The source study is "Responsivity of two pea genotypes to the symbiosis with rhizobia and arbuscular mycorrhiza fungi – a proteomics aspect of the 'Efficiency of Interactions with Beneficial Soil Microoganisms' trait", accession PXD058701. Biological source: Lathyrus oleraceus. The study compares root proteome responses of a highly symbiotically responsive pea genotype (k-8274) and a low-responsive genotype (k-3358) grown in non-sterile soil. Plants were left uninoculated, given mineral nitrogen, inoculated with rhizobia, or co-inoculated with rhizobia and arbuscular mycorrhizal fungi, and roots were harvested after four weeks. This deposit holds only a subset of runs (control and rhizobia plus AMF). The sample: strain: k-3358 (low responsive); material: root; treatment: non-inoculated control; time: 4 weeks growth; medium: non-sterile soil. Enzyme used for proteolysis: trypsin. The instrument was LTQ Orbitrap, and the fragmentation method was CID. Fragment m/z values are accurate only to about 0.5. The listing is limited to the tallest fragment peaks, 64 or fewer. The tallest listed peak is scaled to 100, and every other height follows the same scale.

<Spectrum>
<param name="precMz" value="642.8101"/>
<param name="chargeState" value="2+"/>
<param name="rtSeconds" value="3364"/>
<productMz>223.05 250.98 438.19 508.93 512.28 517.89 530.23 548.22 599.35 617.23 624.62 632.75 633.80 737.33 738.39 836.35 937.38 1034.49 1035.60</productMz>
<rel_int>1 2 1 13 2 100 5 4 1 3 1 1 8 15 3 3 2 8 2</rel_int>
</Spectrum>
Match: SYPTVSPDYQK
Est. probability: 0.99
PTMs: none
Chemical formula: C58H85N13O20
Mass error: +1.8 ppm
Bonds covered: 5 of 10
Source protein: L-ascorbate peroxidase, cytosolic (APX1, P48534)
Organism: Pisum sativum
Observed mass: 1283.606 Da
Identified fragments:
223.05,a2
438.19,y3
508.93,y9-H2O++
517.89,y9++
530.23,b5-H2O
548.22,b5
617.23,b6-H2O
633.80,prec-H2O++
737.33,y6
738.39,y6 isotope
836.35,y7
937.38,y8
1034.49,y9
1035.60,y9 isotope